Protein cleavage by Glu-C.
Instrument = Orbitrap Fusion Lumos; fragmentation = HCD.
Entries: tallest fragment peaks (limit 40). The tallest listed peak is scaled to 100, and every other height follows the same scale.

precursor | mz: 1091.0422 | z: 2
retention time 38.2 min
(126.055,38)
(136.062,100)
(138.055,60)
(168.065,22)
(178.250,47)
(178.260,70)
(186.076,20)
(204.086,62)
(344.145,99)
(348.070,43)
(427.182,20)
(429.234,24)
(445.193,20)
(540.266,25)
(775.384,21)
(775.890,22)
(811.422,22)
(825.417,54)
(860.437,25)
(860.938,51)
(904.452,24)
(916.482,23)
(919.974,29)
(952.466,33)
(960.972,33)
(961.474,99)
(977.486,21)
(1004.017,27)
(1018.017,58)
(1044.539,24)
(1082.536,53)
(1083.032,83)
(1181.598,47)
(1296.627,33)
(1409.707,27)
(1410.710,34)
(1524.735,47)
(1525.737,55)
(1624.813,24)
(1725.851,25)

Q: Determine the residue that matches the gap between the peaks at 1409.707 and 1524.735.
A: They sit 115.028 apart, and that matches aspartate (D) (residue mass 115.027).

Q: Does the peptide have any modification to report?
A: Negative.

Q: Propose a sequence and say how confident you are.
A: LDDLTVDLDHQRQVASNLE, 0.98

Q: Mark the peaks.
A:
| m/z | ion |
|---|---|
| 344.145 | b3 |
| 429.234 | DLTV internal |
| 445.193 | y4-NH3 |
| 540.266 | b5-H2O |
| 775.384 | b13++ |
| 775.890 | b13++ isotope |
| 860.437 | b15++ |
| 916.482 | y8 |
| 952.466 | b17-NH3++ |
| 960.972 | b17++ |
| 1044.539 | y9 |
| 1082.536 | parent-NH3++ |
| 1083.032 | parent-NH3++ isotope |
| 1181.598 | y10 |
| 1296.627 | y11 |
| 1409.707 | y12 |
| 1410.710 | y12 isotope |
| 1524.735 | y13 |
| 1525.737 | y13 isotope |

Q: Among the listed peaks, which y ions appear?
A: y8, y9, y10, y11, y12 and y13.

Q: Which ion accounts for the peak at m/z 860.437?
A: That's b15++ at m/z 860.437, in other words the first 15 residues (LDDLTVDLDHQRQVA), charge 2+.

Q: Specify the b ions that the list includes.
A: b3, b13, b15 and b17.